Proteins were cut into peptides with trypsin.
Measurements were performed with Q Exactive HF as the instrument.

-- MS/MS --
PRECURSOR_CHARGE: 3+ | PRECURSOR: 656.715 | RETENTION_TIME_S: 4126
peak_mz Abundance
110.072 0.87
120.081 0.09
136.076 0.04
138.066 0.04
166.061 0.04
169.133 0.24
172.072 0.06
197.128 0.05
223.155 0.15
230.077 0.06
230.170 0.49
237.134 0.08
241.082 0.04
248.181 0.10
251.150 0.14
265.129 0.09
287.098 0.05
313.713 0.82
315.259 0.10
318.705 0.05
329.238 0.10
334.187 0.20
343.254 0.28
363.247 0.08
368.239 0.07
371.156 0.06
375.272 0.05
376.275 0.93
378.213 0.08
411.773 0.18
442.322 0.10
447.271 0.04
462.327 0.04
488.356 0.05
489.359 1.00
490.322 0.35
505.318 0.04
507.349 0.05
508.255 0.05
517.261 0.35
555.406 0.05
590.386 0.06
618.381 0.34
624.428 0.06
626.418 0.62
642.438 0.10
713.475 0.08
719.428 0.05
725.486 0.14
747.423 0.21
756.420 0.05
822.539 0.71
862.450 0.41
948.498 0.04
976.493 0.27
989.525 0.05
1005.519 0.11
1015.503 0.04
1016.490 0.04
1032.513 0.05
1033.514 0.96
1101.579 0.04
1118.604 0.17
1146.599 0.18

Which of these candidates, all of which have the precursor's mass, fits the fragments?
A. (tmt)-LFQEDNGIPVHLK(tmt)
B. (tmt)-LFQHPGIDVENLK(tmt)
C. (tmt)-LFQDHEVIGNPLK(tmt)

(tmt)-LFQEDNGIPVHLK(tmt), candidate A. Number of matched b and y ions: 16 for A, 5 for B and 5 for C.

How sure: 99%
Fragment assignments:
m/z 376.275: y1
m/z 489.359: y2
m/z 626.418: y3
m/z 313.713: y3++
m/z 725.486: y4
m/z 363.247: y4++
m/z 822.539: y5
m/z 411.773: y5++
m/z 343.254: b1
m/z 490.322: b2
m/z 618.381: b3
m/z 747.423: b4
m/z 862.450: b5
m/z 976.493: b6
m/z 1033.514: b7
m/z 1146.599: b8
m/z 1015.503: b7-H2O
m/z 1016.490: b7-NH3
m/z 315.259: a1
m/z 462.327: a2
m/z 590.386: a3
m/z 719.428: a4
m/z 948.498: a6
m/z 1005.519: a7
m/z 1118.604: a8
m/z 169.133: int(PV-CO)
m/z 172.072: int(NG)
m/z 197.128: int(PV)
m/z 223.155: int(HL-CO)
m/z 230.077: int(DN)
m/z 237.134: int(VH)
m/z 251.150: int(HL)
m/z 287.098: int(DNG)
m/z 334.187: int(PVH)
m/z 447.271: int(IPVH)
m/z 110.072: imm. H
m/z 120.081: imm. F
m/z 230.170: tag ion